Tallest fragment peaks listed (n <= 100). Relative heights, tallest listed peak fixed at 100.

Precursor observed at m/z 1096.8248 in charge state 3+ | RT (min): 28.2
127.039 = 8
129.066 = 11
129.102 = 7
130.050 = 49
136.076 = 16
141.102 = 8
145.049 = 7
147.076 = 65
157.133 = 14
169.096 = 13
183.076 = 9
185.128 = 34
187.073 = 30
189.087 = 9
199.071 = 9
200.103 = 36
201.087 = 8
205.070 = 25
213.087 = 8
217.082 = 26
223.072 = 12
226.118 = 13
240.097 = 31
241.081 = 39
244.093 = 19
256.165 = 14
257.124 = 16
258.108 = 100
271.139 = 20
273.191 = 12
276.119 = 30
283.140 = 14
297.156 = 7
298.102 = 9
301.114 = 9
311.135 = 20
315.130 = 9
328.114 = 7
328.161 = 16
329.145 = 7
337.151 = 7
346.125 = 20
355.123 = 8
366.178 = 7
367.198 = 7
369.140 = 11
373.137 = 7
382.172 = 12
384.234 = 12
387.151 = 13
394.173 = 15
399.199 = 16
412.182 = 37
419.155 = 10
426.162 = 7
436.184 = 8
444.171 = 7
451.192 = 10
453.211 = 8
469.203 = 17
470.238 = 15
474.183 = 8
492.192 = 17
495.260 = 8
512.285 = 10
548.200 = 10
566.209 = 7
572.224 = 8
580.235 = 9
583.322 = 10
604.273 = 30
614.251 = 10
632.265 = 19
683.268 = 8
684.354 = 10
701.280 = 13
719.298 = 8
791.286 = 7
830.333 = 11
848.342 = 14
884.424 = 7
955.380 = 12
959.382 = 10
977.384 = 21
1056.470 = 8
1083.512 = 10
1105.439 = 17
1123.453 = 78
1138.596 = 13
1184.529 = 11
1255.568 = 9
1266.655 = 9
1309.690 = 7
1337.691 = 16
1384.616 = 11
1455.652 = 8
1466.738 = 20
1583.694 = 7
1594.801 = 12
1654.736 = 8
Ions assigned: 147.076 y1, 276.119 y2, 492.192 y4, 1123.453 y11, 185.128 b2, 256.165 b3, 512.285 b5, 583.322 b6, 1138.596 b11, 1266.655 b12, 1337.691 b13, 1466.738 b14, 1594.801 b15, 1083.512 b21^2, 129.066 y1-H2O, 130.050 y1-NH3, 258.108 y2-H2O, 387.151 y3-H2O, 474.183 y4-H2O, 1105.439 y11-H2O, 367.198 b4-NH3, 495.260 b5-NH3, 157.133 a2, 1309.690 a13, 226.118 PAG internal, 244.093 GEG internal, 271.139 AAQ internal, 283.140 PAGG internal, 297.156 AQP internal, 301.114 GGEG internal, 311.135 AEQ-H2O internal, 315.130 EQG internal, 328.114 SEE-H2O internal, 328.161 AQQ internal, 329.145 AEQ internal, 346.125 SEE internal, 373.137 GEGE internal, 399.199 AAQQ internal, 412.182 PAGGE internal, 444.171 EQGE internal, 469.203 PAGGEG internal, 136.076 imm(Y)
Likeliest peptide: IAAQQAAEQARQAEQGEGEAQPAGGEGYSEEQ (confidence 90%)
Modified residues: none; Calculated mass: 3287.4563 Da; Precursor mass error: -1.1 ppm; Backbone bonds with an ion: 13 of 31; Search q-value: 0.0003; Source protein: 40S ribosomal protein S3 (AA0117_g7188, A0A177DVM2); Specificity: one end was not made by the enzyme; Residues the ladder does not order: I1-A2, A7-R11, G16-Q21, P22-Y28, S29-E30

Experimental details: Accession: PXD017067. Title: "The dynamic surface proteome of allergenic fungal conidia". Experimental condition: organism: Alternaria alternata; material: resting conidia. The protease used was trypsin. Spectra were acquired on Q Exactive.